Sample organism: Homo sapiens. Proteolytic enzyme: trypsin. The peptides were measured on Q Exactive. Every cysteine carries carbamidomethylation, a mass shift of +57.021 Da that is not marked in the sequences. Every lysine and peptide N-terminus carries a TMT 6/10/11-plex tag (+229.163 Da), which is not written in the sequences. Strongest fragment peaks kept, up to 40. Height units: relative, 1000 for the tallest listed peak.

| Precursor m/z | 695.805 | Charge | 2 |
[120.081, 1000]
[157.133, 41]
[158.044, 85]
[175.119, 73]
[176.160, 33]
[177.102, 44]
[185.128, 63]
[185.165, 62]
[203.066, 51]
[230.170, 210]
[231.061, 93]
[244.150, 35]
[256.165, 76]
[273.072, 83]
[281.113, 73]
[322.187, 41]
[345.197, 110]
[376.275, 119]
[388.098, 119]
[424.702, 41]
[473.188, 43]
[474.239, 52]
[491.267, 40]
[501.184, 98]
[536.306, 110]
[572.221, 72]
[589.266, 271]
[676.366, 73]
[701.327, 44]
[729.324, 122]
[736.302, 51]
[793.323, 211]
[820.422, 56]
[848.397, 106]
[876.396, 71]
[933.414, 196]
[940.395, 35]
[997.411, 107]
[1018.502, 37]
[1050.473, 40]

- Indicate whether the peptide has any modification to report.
  Affirmative: oxidation on M4.

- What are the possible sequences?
  DEDM(ox)GFGLFD [very strong]

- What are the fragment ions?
  120.081 (imm. F); 230.170 (tag ion); 281.113 (y2); 345.197 (b1); 474.239 (b2); 589.266 (b3); 729.324 (b5-CH4SO); 736.302 (b4); 793.323 (b5); 876.396 (b6-CH4SO); 933.414 (b7-CH4SO); 940.395 (b6); 997.411 (b7)

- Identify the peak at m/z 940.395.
  The signal at m/z 940.395 is annotated b6: the first 6 residues (DEDMGF), charge 1+.

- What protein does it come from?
  Putative ribosomal protein uL10-like (RPLP0P6, Q8NHW5), residues 308 to 317 (shared; other genes: 1).

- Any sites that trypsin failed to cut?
  No missed cleavages.